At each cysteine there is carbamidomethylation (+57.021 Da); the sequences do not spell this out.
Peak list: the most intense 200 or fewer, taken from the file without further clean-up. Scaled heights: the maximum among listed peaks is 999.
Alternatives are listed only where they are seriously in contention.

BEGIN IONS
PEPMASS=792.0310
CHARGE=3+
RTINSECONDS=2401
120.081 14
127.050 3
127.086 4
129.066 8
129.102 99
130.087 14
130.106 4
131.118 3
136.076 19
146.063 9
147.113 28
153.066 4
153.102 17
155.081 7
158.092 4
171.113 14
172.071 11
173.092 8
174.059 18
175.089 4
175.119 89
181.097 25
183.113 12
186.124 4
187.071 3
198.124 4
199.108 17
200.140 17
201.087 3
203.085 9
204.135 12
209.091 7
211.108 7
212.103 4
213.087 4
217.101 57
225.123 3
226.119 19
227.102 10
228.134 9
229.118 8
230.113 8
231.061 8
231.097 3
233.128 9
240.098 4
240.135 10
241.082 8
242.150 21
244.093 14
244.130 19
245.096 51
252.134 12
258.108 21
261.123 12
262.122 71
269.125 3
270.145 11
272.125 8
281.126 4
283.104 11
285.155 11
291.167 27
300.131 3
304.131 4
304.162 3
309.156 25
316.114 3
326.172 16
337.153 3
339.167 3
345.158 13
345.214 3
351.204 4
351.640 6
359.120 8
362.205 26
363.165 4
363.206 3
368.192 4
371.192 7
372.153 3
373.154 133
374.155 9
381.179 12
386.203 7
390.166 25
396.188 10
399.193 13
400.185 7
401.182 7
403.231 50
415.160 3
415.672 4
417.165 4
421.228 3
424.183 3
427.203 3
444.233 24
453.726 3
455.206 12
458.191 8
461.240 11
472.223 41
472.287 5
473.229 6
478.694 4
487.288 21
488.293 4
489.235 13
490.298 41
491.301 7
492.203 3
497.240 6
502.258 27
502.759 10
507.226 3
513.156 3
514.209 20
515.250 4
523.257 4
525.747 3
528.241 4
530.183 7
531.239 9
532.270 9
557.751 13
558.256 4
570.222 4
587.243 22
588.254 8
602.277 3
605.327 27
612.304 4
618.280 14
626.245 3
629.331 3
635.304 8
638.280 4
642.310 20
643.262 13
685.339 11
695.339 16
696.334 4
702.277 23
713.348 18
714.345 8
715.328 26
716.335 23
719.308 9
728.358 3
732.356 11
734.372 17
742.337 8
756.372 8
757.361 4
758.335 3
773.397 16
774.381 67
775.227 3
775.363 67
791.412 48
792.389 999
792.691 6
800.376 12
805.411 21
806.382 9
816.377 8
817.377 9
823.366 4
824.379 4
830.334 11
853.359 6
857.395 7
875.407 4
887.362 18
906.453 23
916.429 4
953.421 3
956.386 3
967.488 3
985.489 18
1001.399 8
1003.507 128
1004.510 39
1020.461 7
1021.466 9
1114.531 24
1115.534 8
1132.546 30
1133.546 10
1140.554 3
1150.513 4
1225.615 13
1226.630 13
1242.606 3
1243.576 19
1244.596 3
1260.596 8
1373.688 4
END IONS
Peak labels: 129.102 [y1-H2O] | 130.087 [y1-NH3] | 130.106 [y1-H2O+i] | 146.063 [a1] | 147.113 [y1] | 171.113 [internal PT-CO] | 172.071 [internal GN] | 173.092 [y4-NH3(2+)] | 174.059 [b1] | 181.097 [internal PT-H2O] | 186.124 [y2-H2O] | 199.108 [internal PT] | 200.140 [internal KA] | 201.087 [internal AE] | 204.135 [y2] | 209.091 [internal EP-H2O] | 217.101 [a2] | 227.102 [internal EP] | 228.134 [internal QV] | 230.113 [internal QE-CO] | 231.061 [internal DD] | 240.098 [internal QE-H2O] | 242.150 [internal LQ] | 244.093 [internal DQ] | 244.130 [internal DK] | 245.096 [b2] | 252.134 [internal PTA-H2O] | 258.108 [internal QE] | 270.145 [internal PTA] | 285.155 [internal GNL] | 291.167 [y3] | 300.131 [internal QGN] | 316.114 [internal AED] | 345.158 [a3] | 359.120 [internal DDQ] | 362.205 [y4] | 363.206 [y4+i] | 371.192 [internal LQE] | 373.154 [b3] | 374.155 [b3+i] | 415.160 [internal DQGN] | 417.165 [internal TAED] | 453.726 [y9(2+)] | 458.191 [internal QVDD] | 472.223 [b4] | 472.287 [y5-H2O] | 473.229 [b4+i] | 490.298 [y5] | 491.301 [y5+i] | 502.258 [y10(2+)] | 502.759 [y10(2+)+i] | 570.222 [b5-NH3] | 587.243 [b5] | 605.327 [y6] | 642.310 [internal PTAEDK] | 702.277 [b6] | 734.372 [y7] | 805.411 [y8] | 830.334 [b7] | 887.362 [b8] | 906.453 [y9] | 985.489 [y10-H2O] | 1001.399 [b9] | 1003.507 [y10] | 1004.510 [y10+i] | 1114.531 [y11-H2O] | 1115.534 [y11-H2O+i] | 1132.546 [y11] | 1133.546 [y11+i] | 1242.606 [y12-H2O] | 1243.576 [y12-NH3] | 1260.596 [y12] | 1373.688 [y13]
Matches:
* [Acetyl]-MAQVDDQGNLQEPTAEDKASGK (confidence 90%)
Monoisotopic mass: 2373.0754 Da; Error: -1.8 ppm; Backbone bonds with an ion: 21 of 21; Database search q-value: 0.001; Taxon: Treponema denticola; Stretches of unproven order: none

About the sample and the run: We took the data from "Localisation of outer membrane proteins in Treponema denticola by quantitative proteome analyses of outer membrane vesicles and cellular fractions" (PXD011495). Origin (species): Treponema denticola ATCC 35405. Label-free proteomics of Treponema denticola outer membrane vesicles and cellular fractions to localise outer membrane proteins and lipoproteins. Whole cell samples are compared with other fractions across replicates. Recorded for this sample: strain: ATCC 35405. Cleaved with trypsin. Instrument: Q Exactive; fragmentation: HCD.